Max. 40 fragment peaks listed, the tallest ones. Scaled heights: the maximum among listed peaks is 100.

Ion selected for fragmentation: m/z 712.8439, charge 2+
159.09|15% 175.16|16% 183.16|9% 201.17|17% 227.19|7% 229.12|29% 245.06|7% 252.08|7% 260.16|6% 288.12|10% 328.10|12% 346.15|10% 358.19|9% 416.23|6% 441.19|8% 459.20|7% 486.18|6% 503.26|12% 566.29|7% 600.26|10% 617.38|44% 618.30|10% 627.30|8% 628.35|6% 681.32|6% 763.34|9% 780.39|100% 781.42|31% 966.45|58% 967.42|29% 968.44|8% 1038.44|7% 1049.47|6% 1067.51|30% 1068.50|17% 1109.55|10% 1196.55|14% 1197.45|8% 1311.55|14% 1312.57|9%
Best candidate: IDETWYNSQLR 0.99
Modifications: none; Explained intensity: 86%; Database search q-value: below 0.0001; Source protein: Dynamin N-terminal domain-containing protein (Tery_4018, Q10XI8); Location: 296-306; Organism: Trichodesmium erythraeum; Observed mass: 1423.673 Da; Residues whose order the peaks leave open: none
Peak annotations: imm(W) 159.09, y1+ 175.16, a2+ 201.17, b2+ 229.12, y2+ 288.12, b3+ 358.19, y3+ 416.23, b4-H2O+ 441.19, b4+ 459.20, y4-NH3+ 486.18, y4+ 503.26, y5-NH3+ 600.26, y5+ 617.38, y5+ isotope 618.30, b5-H2O+ 627.30, y6-NH3+ 763.34, y6+ 780.39, y6+ isotope 781.42, y7+ 966.45, y7+ isotope 967.42, y8-H2O+ 1049.47, y8+ 1067.51, y8+ isotope 1068.50, a9+ 1109.55, y9+ 1196.55, y9+ isotope 1197.45, y10+ 1311.55, y10+ isotope 1312.57

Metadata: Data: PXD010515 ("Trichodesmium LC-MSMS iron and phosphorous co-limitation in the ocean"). Organism of origin: Trichodesmium erythraeum IMS101. Conditions of this sample: strain: IMS101. Digest: trypsin. Note that the instrument was Orbitrap Fusion. Fragment m/z values are accurate only to about 0.5.